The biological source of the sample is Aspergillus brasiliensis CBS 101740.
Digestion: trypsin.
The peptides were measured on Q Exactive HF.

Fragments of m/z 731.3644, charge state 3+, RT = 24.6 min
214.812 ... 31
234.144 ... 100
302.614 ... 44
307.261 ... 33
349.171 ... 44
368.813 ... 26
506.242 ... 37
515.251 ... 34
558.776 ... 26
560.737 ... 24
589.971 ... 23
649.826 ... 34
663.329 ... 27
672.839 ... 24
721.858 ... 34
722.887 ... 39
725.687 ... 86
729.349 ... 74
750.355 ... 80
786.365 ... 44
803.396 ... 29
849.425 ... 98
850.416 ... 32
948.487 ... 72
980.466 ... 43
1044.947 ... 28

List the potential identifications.
- QRDITDGKDSQVVSNSLDSK | 99%

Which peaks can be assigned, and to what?
234.14 is y2, 849.43 is y8, 725.69 is p-NH3+++, 750.36 is y7, 729.35 is b6, 948.49 is y9, 349.17 is y3, 786.37 is b7, 506.24 is b9-H2O++, 721.86 is b13++, 515.25 is b9++, 663.33 is y6, 558.78 is b10++

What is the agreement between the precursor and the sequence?
The error is -0.1 ppm, given a calculated m/z of 731.3645.